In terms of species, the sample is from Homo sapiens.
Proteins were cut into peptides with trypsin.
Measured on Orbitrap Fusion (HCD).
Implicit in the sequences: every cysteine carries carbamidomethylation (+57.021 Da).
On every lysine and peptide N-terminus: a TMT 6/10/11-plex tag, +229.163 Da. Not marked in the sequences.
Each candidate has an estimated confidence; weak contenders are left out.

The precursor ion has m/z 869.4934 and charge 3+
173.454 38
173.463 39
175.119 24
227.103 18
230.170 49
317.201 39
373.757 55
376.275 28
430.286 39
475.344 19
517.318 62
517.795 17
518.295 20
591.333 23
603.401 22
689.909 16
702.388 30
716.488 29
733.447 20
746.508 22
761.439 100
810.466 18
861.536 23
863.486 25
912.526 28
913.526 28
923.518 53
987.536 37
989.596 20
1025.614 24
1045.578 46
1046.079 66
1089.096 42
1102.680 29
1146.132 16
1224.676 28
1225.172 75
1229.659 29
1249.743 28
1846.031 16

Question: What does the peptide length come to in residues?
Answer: It has 18 residues.

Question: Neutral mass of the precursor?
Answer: 2605.458 Da, obtained as 3 × (m/z − 1.00728).

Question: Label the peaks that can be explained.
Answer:
y1 175.119
y4 746.508
y4++ 373.757
y5 861.536
y6 989.596
y7 1102.680
y8 1249.743
y11++ 810.466
y13 1846.031
y13++ 923.518
y15++ 1045.578
y16++ 1089.096
b1 317.201
b2 430.286
b3 517.318
b5 761.439
b7 987.536
b9 1229.659
a5 733.447
precursor-H2O+++ 863.486
PE internal 227.103
tag ion 230.170
y15++ M+1 1046.079

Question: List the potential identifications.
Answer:
* SISPFPELEQFLQDTIKR: 99%

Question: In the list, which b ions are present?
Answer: b1, b2, b3, b5, b7 and b9.